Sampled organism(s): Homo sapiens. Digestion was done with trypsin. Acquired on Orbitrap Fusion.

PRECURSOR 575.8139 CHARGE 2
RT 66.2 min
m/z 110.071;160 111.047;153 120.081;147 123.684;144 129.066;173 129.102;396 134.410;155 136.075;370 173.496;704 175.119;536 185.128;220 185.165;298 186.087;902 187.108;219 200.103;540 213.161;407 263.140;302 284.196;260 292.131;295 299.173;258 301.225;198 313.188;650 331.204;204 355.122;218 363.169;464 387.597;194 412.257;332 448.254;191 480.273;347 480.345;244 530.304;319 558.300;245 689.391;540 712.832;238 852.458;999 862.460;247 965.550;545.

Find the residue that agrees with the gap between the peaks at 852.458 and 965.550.
For a gap of 113.092, the match is leucine or isoleucine (L/I), with residue mass 113.084.

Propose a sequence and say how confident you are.
* GQLYLQSSVR 0.99

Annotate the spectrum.
y1 = 175.12; y4 = 448.25; y6 = 689.39; y7 = 852.46; y8 = 965.55; b2 = 186.09; b3 = 299.17; b5-17 = 558.30; immonium Y = 136.08

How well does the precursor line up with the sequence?
Calculation gives m/z 575.8144, hence an error of -0.8 ppm.

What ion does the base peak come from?
That peak, m/z 852.458, is y7: the last 7 residues (YLQSSVR), charge 1+.

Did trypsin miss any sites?
No missed sites.

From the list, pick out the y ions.
y1, y4, y6, y7 and y8.